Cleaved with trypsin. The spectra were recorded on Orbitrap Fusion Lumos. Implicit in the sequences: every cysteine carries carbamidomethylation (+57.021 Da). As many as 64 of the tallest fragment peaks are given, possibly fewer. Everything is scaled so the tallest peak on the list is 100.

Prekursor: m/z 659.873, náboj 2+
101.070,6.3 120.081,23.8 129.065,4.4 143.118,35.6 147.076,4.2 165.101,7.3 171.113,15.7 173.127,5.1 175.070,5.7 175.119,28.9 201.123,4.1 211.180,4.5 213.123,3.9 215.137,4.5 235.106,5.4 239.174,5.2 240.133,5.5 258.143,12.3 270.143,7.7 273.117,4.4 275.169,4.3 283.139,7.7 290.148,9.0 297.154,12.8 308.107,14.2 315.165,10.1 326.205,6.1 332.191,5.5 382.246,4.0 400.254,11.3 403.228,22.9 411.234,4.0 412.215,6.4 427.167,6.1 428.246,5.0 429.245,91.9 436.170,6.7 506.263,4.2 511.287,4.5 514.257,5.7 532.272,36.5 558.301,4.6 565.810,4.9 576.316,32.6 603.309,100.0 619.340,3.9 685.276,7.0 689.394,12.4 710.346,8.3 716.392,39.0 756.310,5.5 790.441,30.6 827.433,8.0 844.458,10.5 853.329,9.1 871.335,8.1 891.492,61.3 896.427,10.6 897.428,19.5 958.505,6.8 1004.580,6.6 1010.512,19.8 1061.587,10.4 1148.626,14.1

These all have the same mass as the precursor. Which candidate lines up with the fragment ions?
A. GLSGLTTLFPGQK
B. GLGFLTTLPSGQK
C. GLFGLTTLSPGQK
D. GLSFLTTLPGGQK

A
b and y ions with a match: 14 for A, 4 for B, 5 for C and 7 for D.

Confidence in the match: 0.99
Peak identities: 275.169 is y2; 332.191 is y3; 429.245 is y4; 576.316 is y5; 689.394 is y6; 790.441 is y7; 891.492 is y8; 1004.580 is y9; 1061.587 is y10; 1148.626 is y11; 171.113 is b2; 258.143 is b3; 315.165 is b4; 428.246 is b5; 411.234 is y4-H2O; 412.215 is y4-NH3; 565.810 is y11-H2O^2; 240.133 is b3-H2O; 297.154 is b4-H2O; 511.287 is b6-H2O; 143.118 is a2; 400.254 is a5; 173.127 is internal LS-CO; 201.123 is internal LS; 215.137 is internal LT; 283.139 is internal PGQ; 101.070 is imm(Q); 120.081 is imm(F)